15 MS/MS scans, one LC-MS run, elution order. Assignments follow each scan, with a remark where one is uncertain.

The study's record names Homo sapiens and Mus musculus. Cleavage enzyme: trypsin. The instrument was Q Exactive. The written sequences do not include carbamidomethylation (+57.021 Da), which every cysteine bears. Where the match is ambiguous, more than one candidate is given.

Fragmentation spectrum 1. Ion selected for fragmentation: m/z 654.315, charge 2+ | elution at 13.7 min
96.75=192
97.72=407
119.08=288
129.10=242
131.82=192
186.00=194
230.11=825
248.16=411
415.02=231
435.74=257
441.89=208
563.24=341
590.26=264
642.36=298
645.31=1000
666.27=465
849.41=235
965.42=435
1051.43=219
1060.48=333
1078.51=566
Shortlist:
- TQLGEDHEKTK with a sodium ion in place of a proton (+21.982 Da); the site is not settled (40%)
- none of these (60%)
Fragment annotation:
96.75=192 ?
97.72=407 ?
119.08=288 ?
129.10=242 y1-H2O
131.82=192 ?
186.00=194 ?
230.11=825 b2
248.16=411 y2
415.02=231 ?
435.74=257 ?
441.89=208 ?
563.24=341 ?
590.26=264 ?
642.36=298 y5
645.31=1000 parent-H2O++
666.27=465 b6
849.41=235 ?
965.42=435 y8
1051.43=219 ?
1060.48=333 b9
1078.51=566 y9

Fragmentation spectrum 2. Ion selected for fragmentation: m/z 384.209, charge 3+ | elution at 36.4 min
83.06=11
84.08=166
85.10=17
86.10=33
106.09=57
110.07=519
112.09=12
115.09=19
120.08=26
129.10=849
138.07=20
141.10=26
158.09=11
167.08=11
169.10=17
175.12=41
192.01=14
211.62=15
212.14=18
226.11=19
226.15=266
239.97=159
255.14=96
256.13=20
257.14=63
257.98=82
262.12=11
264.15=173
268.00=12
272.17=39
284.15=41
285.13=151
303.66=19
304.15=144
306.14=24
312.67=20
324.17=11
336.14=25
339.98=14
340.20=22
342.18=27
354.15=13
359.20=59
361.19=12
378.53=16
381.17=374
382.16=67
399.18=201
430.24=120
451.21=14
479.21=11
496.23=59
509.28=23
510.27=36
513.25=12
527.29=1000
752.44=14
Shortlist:
- HFNPKPASPR (99%)
Formula: C52H79N17O13
Termini: one end was not made by the enzyme
Fragment annotation:
83.06=11 ?
84.08=166 imm(K-NH3)
85.10=17 ?
86.10=33 ?
106.09=57 ?
110.07=519 imm(H)
112.09=12 imm(R-NH3)
115.09=19 ?
120.08=26 imm(F)
129.10=849 ?
138.07=20 ?
141.10=26 int(PA-CO)
158.09=11 y1-NH3
167.08=11 ?
169.10=17 int(PA)
175.12=41 y1
192.01=14 ?
211.62=15 ?
212.14=18 ?
226.11=19 ?
226.15=266 int(PK)
239.97=159 ?
255.14=96 y2-NH3
256.13=20 ?
257.14=63 a2
257.98=82 ?
262.12=11 int(FN)
264.15=173 y5++
268.00=12 ?
272.17=39 y2
284.15=41 ?
285.13=151 b2
303.66=19 b5-H2O++
304.15=144 b5-NH3++
306.14=24 ?
312.67=20 b5++
324.17=11 ?
336.14=25 ?
339.98=14 ?
340.20=22 int(NPK)
342.18=27 y3-NH3
354.15=13 ?
359.20=59 y3
361.19=12 b6++
378.53=16 parent-NH3+++
381.17=374 b3-H2O
382.16=67 ?
399.18=201 b3
430.24=120 y4
451.21=14 ?
479.21=11 b4-NH3
496.23=59 b4
509.28=23 y5-H2O
510.27=36 y5-NH3
513.25=12 ?
527.29=1000 y5
752.44=14 y7

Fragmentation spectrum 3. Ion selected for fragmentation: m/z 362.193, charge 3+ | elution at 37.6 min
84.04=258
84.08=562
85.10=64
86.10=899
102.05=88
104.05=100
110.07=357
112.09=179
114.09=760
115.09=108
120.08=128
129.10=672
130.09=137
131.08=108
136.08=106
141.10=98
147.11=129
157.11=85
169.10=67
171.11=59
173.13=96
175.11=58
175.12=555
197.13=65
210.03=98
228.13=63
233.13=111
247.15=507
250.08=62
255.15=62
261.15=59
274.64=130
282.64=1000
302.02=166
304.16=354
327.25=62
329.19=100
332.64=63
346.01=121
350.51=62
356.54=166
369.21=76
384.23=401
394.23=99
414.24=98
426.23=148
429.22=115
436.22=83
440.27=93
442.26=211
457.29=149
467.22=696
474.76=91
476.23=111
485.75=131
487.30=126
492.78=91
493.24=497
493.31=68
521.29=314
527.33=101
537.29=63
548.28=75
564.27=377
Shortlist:
- VQRHP(ox)FER (50%)
- none of these (50%)
Fragment annotation:
84.04=258 imm(E-H2O)
84.08=562 ?
85.10=64 ?
86.10=899 ?
102.05=88 imm(E)
104.05=100 ?
110.07=357 imm(H)
112.09=179 imm(R-NH3)
114.09=760 ?
115.09=108 ?
120.08=128 imm(F)
129.10=672 ?
130.09=137 ?
131.08=108 ?
136.08=106 ?
141.10=98 ?
147.11=129 ?
157.11=85 y1-H2O
169.10=67 ?
171.11=59 ?
173.13=96 ?
175.11=58 ?
175.12=555 y1
197.13=65 ?
210.03=98 ?
228.13=63 b2
233.13=111 ?
247.15=507 ?
250.08=62 ?
255.15=62 ?
261.15=59 b4++
274.64=130 ?
282.64=1000 y4++
302.02=166 ?
304.16=354 y2
327.25=62 ?
329.19=100 ?
332.64=63 ?
346.01=121 ?
350.51=62 ?
356.54=166 ?
369.21=76 ?
384.23=401 b3
394.23=99 ?
414.24=98 ?
426.23=148 ?
429.22=115 y6++
436.22=83 ?
440.27=93 ?
442.26=211 ?
457.29=149 ?
467.22=696 ?
474.76=91 ?
476.23=111 ?
485.75=131 ?
487.30=126 ?
492.78=91 ?
493.24=497 ?
493.31=68 ?
521.29=314 b4
527.33=101 ?
537.29=63 ?
548.28=75 ?
564.27=377 y4

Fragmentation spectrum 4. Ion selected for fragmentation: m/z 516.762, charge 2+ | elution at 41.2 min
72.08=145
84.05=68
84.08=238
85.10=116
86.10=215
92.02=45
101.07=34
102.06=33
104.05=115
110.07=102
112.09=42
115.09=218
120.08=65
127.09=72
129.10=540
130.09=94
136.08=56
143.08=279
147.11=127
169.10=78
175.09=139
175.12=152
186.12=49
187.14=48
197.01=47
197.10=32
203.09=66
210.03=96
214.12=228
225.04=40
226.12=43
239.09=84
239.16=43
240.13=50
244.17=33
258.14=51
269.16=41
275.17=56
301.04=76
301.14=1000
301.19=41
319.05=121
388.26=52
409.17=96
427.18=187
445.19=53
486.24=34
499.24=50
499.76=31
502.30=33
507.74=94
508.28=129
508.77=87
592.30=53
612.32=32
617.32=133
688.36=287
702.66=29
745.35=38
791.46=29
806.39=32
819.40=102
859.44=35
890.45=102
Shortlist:
- AAAMAN(deam)NLQK (75%)
- AAAMANN(deam)LQK (25%)
The doubt is over which residue is modified.
Fragment annotation for the first candidate:
72.08=145 ?
84.05=68 imm(Q-NH3)
84.08=238 imm(K-NH3)
85.10=116 ?
86.10=215 imm(L/I)
92.02=45 ?
101.07=34 imm(Q)
102.06=33 ?
104.05=115 imm(M)
110.07=102 ?
112.09=42 ?
115.09=218 a2
120.08=65 ?
127.09=72 ?
129.10=540 y1-H2O
130.09=94 y1-NH3
136.08=56 ?
143.08=279 b2
147.11=127 y1
169.10=78 ?
175.09=139 ?
175.12=152 ?
186.12=49 a3
187.14=48 ?
197.01=47 ?
197.10=32 ?
203.09=66 ?
210.03=96 ?
214.12=228 b3
225.04=40 ?
226.12=43 ?
239.09=84 ?
239.16=43 ?
240.13=50 ?
244.17=33 ?
258.14=51 y2-NH3
269.16=41 ?
275.17=56 y2
301.04=76 ?
301.14=1000 ?
301.19=41 ?
319.05=121 ?
388.26=52 y3
409.17=96 ?
427.18=187 ?
445.19=53 ?
486.24=34 ?
499.24=50 ?
499.76=31 ?
502.30=33 y4
507.74=94 ?
508.28=129 ?
508.77=87 ?
592.30=53 ?
612.32=32 ?
617.32=133 y5
688.36=287 y6
702.66=29 ?
745.35=38 ?
791.46=29 ?
806.39=32 ?
819.40=102 y7
859.44=35 ?
890.45=102 y8

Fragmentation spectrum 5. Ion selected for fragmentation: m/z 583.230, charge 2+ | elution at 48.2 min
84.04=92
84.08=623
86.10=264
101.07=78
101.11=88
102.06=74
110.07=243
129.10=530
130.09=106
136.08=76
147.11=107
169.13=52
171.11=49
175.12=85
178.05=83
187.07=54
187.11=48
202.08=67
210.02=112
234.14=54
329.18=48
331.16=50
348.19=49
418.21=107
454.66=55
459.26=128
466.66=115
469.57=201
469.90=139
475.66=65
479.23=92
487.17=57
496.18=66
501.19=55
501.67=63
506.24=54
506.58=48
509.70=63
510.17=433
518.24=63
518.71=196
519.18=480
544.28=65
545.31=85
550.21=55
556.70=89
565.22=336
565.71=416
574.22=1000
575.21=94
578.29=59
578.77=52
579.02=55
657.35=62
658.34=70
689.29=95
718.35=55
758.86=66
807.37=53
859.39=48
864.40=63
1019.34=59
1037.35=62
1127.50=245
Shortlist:
- EYQEVMNSK + a calcium ion in place of two protons (+37.947 Da) (site open) (75%)
- none of these (25%)
Fragment annotation:
84.04=92 imm(E-H2O)
84.08=623 imm(K-NH3)
86.10=264 ?
101.07=78 imm(Q)
101.11=88 imm(K)
102.06=74 a1
110.07=243 ?
129.10=530 y1-H2O
130.09=106 y1-NH3
136.08=76 imm(Y)
147.11=107 y1
169.13=52 ?
171.11=49 ?
175.12=85 ?
178.05=83 ?
187.07=54 ?
187.11=48 ?
202.08=67 ?
210.02=112 ?
234.14=54 y2
329.18=48 ?
331.16=50 y3-NH3
348.19=49 y3
418.21=107 ?
454.66=55 ?
459.26=128 ?
466.66=115 ?
469.57=201 ?
469.90=139 ?
475.66=65 ?
479.23=92 y4
487.17=57 ?
496.18=66 ?
501.19=55 ?
501.67=63 ?
506.24=54 ?
506.58=48 ?
509.70=63 y8-H2O++
510.17=433 ?
518.24=63 ?
518.71=196 y8++
519.18=480 ?
544.28=65 ?
545.31=85 ?
550.21=55 ?
556.70=89 ?
565.22=336 ?
565.71=416 ?
574.22=1000 parent-H2O++
575.21=94 ?
578.29=59 y5
578.77=52 ?
579.02=55 ?
657.35=62 ?
658.34=70 ?
689.29=95 ?
718.35=55 ?
758.86=66 ?
807.37=53 ?
859.39=48 ?
864.40=63 ?
1019.34=59 b8
1037.35=62 ?
1127.50=245 ?

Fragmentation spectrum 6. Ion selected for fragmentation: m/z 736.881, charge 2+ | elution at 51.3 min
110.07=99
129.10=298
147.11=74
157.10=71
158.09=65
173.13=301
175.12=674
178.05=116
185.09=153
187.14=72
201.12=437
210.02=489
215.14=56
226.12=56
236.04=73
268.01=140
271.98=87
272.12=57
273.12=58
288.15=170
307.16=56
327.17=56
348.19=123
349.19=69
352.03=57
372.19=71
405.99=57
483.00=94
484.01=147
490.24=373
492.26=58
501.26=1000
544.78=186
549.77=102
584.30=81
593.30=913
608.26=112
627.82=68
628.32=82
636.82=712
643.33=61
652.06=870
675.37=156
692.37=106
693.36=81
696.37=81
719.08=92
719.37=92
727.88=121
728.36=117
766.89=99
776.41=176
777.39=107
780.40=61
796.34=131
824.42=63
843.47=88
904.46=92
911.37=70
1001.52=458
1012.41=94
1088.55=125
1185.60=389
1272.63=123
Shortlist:
- SLSPSPQTGKPSMR (99%)
Formula: C61H105N19O21S
Protein's organism: Homo sapiens
Termini: one end was not made by the enzyme
Fragment annotation:
110.07=99 ?
129.10=298 ?
147.11=74 ?
157.10=71 int(SP-CO)
158.09=65 y1-NH3
173.13=301 a2
175.12=674 y1
178.05=116 ?
185.09=153 int(SP)
187.14=72 ?
201.12=437 b2
210.02=489 ?
215.14=56 ?
226.12=56 int(PQ)
236.04=73 ?
268.01=140 ?
271.98=87 ?
272.12=57 int(SPS)
273.12=58 ?
288.15=170 b3
307.16=56 ?
327.17=56 int(PQT)
348.19=123 ?
349.19=69 ?
352.03=57 ?
372.19=71 ?
405.99=57 ?
483.00=94 ?
484.01=147 ?
490.24=373 y4
492.26=58 b10++
501.26=1000 y9++
544.78=186 y10++
549.77=102 ?
584.30=81 b12++
593.30=913 y11++
608.26=112 ?
627.82=68 y12-H2O++
628.32=82 y12-H2O++ isotope
636.82=712 y12++
643.33=61 ?
652.06=870 ?
675.37=156 ?
692.37=106 ?
693.36=81 y13++
696.37=81 ?
719.08=92 ?
719.37=92 ?
727.88=121 parent-H2O++
728.36=117 parent-NH3++
766.89=99 ?
776.41=176 y7
777.39=107 ?
780.40=61 ?
796.34=131 ?
824.42=63 ?
843.47=88 ?
904.46=92 y8
911.37=70 ?
1001.52=458 y9
1012.41=94 ?
1088.55=125 y10
1185.60=389 y11
1272.63=123 y12

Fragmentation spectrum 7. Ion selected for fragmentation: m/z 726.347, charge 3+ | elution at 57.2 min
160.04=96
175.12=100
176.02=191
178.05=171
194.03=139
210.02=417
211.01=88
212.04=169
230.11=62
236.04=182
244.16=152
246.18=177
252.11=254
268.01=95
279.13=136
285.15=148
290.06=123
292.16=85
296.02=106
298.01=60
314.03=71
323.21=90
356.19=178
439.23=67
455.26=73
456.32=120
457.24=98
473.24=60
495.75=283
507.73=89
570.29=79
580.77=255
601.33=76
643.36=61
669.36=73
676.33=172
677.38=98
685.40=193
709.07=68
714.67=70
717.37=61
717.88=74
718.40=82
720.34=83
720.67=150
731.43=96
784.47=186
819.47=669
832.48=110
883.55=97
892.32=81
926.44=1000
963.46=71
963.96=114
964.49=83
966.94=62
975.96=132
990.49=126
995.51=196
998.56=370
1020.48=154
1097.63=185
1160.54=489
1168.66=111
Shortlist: unassigned

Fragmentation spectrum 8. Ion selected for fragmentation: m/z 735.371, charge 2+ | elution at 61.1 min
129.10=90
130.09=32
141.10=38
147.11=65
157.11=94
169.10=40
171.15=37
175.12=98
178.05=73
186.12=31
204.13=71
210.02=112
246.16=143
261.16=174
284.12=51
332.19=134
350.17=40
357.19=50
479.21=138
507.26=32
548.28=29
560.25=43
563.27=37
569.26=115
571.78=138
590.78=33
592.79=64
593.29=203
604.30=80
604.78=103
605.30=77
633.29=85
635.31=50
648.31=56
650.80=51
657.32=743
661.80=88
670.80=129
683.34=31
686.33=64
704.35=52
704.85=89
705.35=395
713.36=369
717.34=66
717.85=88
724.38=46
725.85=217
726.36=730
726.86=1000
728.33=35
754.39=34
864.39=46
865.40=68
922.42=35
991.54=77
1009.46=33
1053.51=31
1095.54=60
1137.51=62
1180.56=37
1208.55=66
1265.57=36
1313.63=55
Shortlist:
- VVEEPYTVREAR + a sodium ion in place of a proton (+21.982 Da) (site open) (30%)
- none of these (70%)
Fragment annotation:
129.10=90 ?
130.09=32 ?
141.10=38 ?
147.11=65 ?
157.11=94 y1-H2O
169.10=40 ?
171.15=37 a2
175.12=98 y1
178.05=73 ?
186.12=31 ?
204.13=71 ?
210.02=112 ?
246.16=143 y2
261.16=174 ?
284.12=51 ?
332.19=134 ?
350.17=40 b3
357.19=50 y3-H2O
479.21=138 b4
507.26=32 ?
548.28=29 b9++
560.25=43 ?
563.27=37 ?
569.26=115 ?
571.78=138 ?
590.78=33 ?
592.79=64 ?
593.29=203 ?
604.30=80 ?
604.78=103 ?
605.30=77 ?
633.29=85 ?
635.31=50 ?
648.31=56 b11++
650.80=51 ?
657.32=743 ?
661.80=88 ?
670.80=129 ?
683.34=31 ?
686.33=64 ?
704.35=52 ?
704.85=89 ?
705.35=395 ?
713.36=369 ?
717.34=66 ?
717.85=88 ?
724.38=46 ?
725.85=217 ?
726.36=730 parent-H2O++
726.86=1000 parent-NH3++
728.33=35 ?
754.39=34 ?
864.39=46 ?
865.40=68 ?
922.42=35 ?
991.54=77 y8
1009.46=33 ?
1053.51=31 ?
1095.54=60 b9
1137.51=62 ?
1180.56=37 ?
1208.55=66 ?
1265.57=36 ?
1313.63=55 ?

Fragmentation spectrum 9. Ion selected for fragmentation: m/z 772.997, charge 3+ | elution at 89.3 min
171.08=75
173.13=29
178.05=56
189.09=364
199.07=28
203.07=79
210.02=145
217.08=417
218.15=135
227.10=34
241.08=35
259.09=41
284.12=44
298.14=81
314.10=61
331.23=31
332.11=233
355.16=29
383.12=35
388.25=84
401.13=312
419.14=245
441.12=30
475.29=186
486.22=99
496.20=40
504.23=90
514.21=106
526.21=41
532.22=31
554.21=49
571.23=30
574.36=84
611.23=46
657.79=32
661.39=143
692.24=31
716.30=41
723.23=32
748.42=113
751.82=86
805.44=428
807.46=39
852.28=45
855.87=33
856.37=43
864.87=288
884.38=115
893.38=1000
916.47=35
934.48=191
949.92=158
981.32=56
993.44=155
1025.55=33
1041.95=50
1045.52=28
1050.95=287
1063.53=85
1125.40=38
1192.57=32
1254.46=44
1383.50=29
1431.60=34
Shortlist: none found

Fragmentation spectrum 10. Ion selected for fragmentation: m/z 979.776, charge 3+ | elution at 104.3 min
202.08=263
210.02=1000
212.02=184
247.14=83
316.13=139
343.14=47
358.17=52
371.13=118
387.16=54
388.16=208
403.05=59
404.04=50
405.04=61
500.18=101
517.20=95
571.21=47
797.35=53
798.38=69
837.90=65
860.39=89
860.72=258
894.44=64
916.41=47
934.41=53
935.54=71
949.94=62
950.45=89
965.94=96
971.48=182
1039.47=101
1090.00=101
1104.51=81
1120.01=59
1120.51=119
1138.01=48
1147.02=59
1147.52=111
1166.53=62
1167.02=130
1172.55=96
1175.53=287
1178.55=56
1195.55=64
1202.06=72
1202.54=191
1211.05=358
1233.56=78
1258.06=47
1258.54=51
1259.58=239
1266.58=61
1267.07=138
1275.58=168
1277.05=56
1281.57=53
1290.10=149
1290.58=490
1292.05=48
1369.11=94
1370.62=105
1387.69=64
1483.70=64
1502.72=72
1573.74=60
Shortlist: no peptide assigned

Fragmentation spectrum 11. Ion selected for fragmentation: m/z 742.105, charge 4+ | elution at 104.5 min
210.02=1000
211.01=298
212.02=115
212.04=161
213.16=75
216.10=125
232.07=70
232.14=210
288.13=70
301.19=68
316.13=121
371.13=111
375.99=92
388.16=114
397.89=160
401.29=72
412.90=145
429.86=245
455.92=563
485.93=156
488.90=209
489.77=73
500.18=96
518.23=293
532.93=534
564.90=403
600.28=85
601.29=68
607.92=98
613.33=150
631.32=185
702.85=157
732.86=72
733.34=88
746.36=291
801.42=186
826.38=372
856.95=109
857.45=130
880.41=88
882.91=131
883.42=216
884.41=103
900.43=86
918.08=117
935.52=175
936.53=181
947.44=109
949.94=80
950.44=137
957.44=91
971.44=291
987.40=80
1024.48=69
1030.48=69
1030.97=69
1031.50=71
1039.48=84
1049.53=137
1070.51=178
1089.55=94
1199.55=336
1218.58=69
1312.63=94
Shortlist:
- VLNDRDEEVELCSSVECKGIIGNDGR as its M+2 isotope (99%)
Formula: C119H199N37O47S2
Fragment annotation:
210.02=1000 ?
211.01=298 ?
212.02=115 ?
212.04=161 ?
213.16=75 b2
216.10=125 ?
232.07=70 ?
232.14=210 y2
288.13=70 ?
301.19=68 ?
316.13=121 ?
371.13=111 ?
375.99=92 ?
388.16=114 ?
397.89=160 ?
401.29=72 ?
412.90=145 ?
429.86=245 ?
455.92=563 ?
485.93=156 ?
488.90=209 ?
489.77=73 ?
500.18=96 ?
518.23=293 y5
532.93=534 ?
564.90=403 ?
600.28=85 b10++
601.29=68 ?
607.92=98 ?
613.33=150 ?
631.32=185 y6
702.85=157 y13++
732.86=72 ?
733.34=88 ?
746.36=291 y14++
801.42=186 y8
826.38=372 y15++
856.95=109 ?
857.45=130 ?
880.41=88 ?
882.91=131 y16++
883.42=216 y16++ isotope
884.41=103 ?
900.43=86 ?
918.08=117 ?
935.52=175 ?
936.53=181 ?
947.44=109 y17++
949.94=80 ?
950.44=137 ?
957.44=91 ?
971.44=291 b8
987.40=80 ?
1024.48=69 ?
1030.48=69 ?
1030.97=69 ?
1031.50=71 ?
1039.48=84 ?
1049.53=137 ?
1070.51=178 b9
1089.55=94 y10
1199.55=336 b10
1218.58=69 y11
1312.63=94 b11

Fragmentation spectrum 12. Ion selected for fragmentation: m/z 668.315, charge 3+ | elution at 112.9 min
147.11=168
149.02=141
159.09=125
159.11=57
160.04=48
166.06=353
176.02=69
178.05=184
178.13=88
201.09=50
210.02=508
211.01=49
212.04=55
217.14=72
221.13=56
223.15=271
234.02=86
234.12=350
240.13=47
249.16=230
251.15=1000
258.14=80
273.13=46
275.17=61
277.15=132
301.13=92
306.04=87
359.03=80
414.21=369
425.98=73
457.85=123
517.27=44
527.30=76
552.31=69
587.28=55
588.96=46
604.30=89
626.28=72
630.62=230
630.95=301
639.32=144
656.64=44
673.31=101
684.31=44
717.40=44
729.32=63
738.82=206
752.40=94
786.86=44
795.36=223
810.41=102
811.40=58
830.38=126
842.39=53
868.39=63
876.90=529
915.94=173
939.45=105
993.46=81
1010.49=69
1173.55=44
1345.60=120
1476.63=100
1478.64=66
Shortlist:
- LHYIMGDYAEALSNQQK plus a sodium ion in place of a proton (+21.982 Da), site not determined (90%)
Fragment annotation:
147.11=168 y1
149.02=141 ?
159.09=125 ?
159.11=57 ?
160.04=48 ?
166.06=353 ?
176.02=69 ?
178.05=184 ?
178.13=88 ?
201.09=50 ?
210.02=508 ?
211.01=49 ?
212.04=55 ?
217.14=72 ?
221.13=56 ?
223.15=271 a2
234.02=86 ?
234.12=350 ?
240.13=47 ?
249.16=230 int(YI-CO)
251.15=1000 b2
258.14=80 y2-NH3
273.13=46 int(HY-CO)
275.17=61 y2
277.15=132 int(YI)
301.13=92 int(HY)
306.04=87 ?
359.03=80 ?
414.21=369 b3
425.98=73 ?
457.85=123 ?
517.27=44 y4
527.30=76 b4
552.31=69 ?
587.28=55 y10++
588.96=46 ?
604.30=89 y5
626.28=72 ?
630.62=230 y16+++
630.95=301 y16+++ isotope
639.32=144 ?
656.64=44 ?
673.31=101 y12++
684.31=44 ?
717.40=44 ?
729.32=63 ?
738.82=206 y13++
752.40=94 ?
786.86=44 ?
795.36=223 y14++
810.41=102 ?
811.40=58 ?
830.38=126 b7
842.39=53 ?
868.39=63 y15-NH3++
876.90=529 y15++
915.94=173 ?
939.45=105 y8
993.46=81 ?
1010.49=69 y9
1173.55=44 y10
1345.60=120 y12
1476.63=100 y13
1478.64=66 ?

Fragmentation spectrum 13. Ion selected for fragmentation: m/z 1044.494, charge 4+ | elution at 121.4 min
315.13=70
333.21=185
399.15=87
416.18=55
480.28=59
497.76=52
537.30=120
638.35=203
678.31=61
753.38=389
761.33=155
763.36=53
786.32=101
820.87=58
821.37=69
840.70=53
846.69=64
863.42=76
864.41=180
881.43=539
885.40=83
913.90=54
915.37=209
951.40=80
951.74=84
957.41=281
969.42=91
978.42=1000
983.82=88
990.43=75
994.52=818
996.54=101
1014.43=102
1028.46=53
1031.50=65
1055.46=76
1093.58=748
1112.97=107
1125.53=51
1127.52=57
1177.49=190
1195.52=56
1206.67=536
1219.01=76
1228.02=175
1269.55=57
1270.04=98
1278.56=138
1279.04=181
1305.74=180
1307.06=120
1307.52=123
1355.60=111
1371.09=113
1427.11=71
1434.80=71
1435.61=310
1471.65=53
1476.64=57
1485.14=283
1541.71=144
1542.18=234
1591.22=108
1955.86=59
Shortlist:
- KEEGTSEPPREN(deam)GLDEGEPGDETTGQEVIVIQDTGFSVK (90%)
Formula: C175H276N46O72
Protein's organism: Mus musculus
Fragment annotation:
315.13=70 int(GQE)
333.21=185 y3
399.15=87 int(EPGD)
416.18=55 int(TGQE)
480.28=59 y4
497.76=52 y9++
537.30=120 y5
638.35=203 y6
678.31=61 b12++
753.38=389 y7
761.33=155 b7
763.36=53 b14++
786.32=101 ?
820.87=58 b15++
821.37=69 b15++ isotope
840.70=53 ?
846.69=64 ?
863.42=76 y8-H2O
864.41=180 y8-NH3
881.43=539 y8
885.40=83 b16++
913.90=54 b17++
915.37=209 ?
951.40=80 ?
951.74=84 ?
957.41=281 b27+++
969.42=91 b18-H2O++
978.42=1000 b18++
983.82=88 ?
990.43=75 b28+++
994.52=818 y9
996.54=101 ?
1014.43=102 ?
1028.46=53 ?
1031.50=65 ?
1055.46=76 b20++
1093.58=748 y10
1112.97=107 b21++
1125.53=51 ?
1127.52=57 ?
1177.49=190 b22++
1195.52=56 ?
1206.67=536 y11
1219.01=76 b23-H2O++
1228.02=175 b23++
1269.55=57 b24-H2O++
1270.04=98 b24-NH3++
1278.56=138 ?
1279.04=181 ?
1305.74=180 y12
1307.06=120 b25++
1307.52=123 ?
1355.60=111 b12
1371.09=113 b26++
1427.11=71 b27-NH3++
1434.80=71 y13
1435.61=310 b27++
1471.65=53 ?
1476.64=57 b28-NH3++
1485.14=283 b28++
1541.71=144 ?
1542.18=234 ?
1591.22=108 b30++
1955.86=59 b18

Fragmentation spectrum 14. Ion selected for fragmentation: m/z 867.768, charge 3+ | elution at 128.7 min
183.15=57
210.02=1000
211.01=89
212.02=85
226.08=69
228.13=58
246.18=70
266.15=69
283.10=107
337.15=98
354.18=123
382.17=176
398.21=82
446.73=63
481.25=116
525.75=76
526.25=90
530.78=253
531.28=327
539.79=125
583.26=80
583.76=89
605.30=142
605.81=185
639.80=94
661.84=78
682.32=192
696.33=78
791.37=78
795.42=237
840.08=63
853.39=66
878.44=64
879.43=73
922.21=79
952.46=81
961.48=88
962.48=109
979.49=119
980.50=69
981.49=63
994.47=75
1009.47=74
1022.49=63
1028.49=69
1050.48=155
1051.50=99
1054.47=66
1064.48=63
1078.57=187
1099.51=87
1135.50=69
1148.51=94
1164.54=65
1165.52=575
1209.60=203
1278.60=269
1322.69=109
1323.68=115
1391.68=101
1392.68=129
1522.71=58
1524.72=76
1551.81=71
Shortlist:
- GRPNAADLPSVMLLN(deam)GDCSENLKK as its M+1 isotope (90%)
Formula: C108H182N32O38S2
Protein's organism: Mus musculus
Fragment annotation:
183.15=57 ?
210.02=1000 ?
211.01=89 ?
212.02=85 ?
226.08=69 ?
228.13=58 int(NL)
246.18=70 ?
266.15=69 ?
283.10=107 ?
337.15=98 ?
354.18=123 int(PNAA)
382.17=176 ?
398.21=82 b8++
446.73=63 b9++
481.25=116 b10-H2O++
525.75=76 y9++
526.25=90 y9++ isotope
530.78=253 b11-H2O++
531.28=327 b11-NH3++
539.79=125 b11++
583.26=80 y10++
583.76=89 y10++ isotope
605.30=142 b12++
605.81=185 b12++ isotope
639.80=94 y11++
661.84=78 b13++
682.32=192 b7
696.33=78 y12++
791.37=78 ?
795.42=237 b8
840.08=63 ?
853.39=66 ?
878.44=64 y7
879.43=73 ?
922.21=79 ?
952.46=81 ?
961.48=88 b10-H2O
962.48=109 b10-NH3
979.49=119 b10
980.50=69 ?
981.49=63 ?
994.47=75 ?
1009.47=74 ?
1022.49=63 ?
1028.49=69 ?
1050.48=155 y9
1051.50=99 ?
1054.47=66 ?
1064.48=63 ?
1078.57=187 b11
1099.51=87 ?
1135.50=69 ?
1148.51=94 ?
1164.54=65 ?
1165.52=575 y10
1209.60=203 b12
1278.60=269 y11
1322.69=109 b13
1323.68=115 ?
1391.68=101 y12
1392.68=129 y12 isotope
1522.71=58 y13
1524.72=76 ?
1551.81=71 ?

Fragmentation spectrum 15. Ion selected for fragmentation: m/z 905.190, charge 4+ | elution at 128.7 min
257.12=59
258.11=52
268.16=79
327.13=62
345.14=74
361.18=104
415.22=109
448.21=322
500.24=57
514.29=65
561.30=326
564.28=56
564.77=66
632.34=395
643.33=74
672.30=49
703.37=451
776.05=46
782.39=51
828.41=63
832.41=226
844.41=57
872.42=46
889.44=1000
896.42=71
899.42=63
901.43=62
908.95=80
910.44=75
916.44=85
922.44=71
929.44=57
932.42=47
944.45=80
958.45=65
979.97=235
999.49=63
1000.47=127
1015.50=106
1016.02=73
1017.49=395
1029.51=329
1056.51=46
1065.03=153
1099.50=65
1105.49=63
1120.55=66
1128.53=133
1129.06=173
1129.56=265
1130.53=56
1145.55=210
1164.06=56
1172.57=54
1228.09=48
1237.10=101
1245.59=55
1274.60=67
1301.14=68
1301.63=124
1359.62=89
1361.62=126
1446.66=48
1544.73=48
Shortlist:
- LTAEVENAKCQN(deam)SKLEAAVAQSEQQGEAALSDAR (50%)
- LTAEVENAKCQ(deam)NSKLEAAVAQSEQQGEAALSDAR (30%)
- LTAEVEN(deam)AKCQNSKLEAAVAQSEQQGEAALSDAR (15%)
The doubt is over which residue is modified.
Fragment annotation for the first candidate:
257.12=59 int(QQ)
258.11=52 int(EQ)
268.16=79 b3-H2O
327.13=62 int(QSE-H2O)
345.14=74 int(QSE)
361.18=104 y3
415.22=109 b4
448.21=322 y4
500.24=57 y10-H2O++
514.29=65 b5
561.30=326 y5
564.28=56 y11-H2O++
564.77=66 y11-NH3++
632.34=395 y6
643.33=74 b6
672.30=49 y13-H2O++
703.37=451 y7
776.05=46 ?
782.39=51 ?
828.41=63 b8
832.41=226 y8
844.41=57 b15++
872.42=46 y9-NH3
889.44=1000 y9
896.42=71 ?
899.42=63 ?
901.43=62 y18++
908.95=80 b16++
910.44=75 b25+++
916.44=85 ?
922.44=71 ?
929.44=57 b26+++
932.42=47 ?
944.45=80 b17++
958.45=65 ?
979.97=235 b18++
999.49=63 y10-H2O
1000.47=127 y10-NH3
1015.50=106 ?
1016.02=73 ?
1017.49=395 y10
1029.51=329 b19++
1056.51=46 b20-NH3++
1065.03=153 b20++
1099.50=65 b10-NH3
1105.49=63 ?
1120.55=66 b21-NH3++
1128.53=133 y11-NH3
1129.06=173 b21++
1129.56=265 b21++ isotope
1130.53=56 ?
1145.55=210 y11
1164.06=56 b22-NH3++
1172.57=54 b22++
1228.09=48 b23-H2O++
1237.10=101 b23++
1245.59=55 ?
1274.60=67 y12
1301.14=68 b24++
1301.63=124 ?
1359.62=89 b12
1361.62=126 y13
1446.66=48 b13
1544.73=48 ?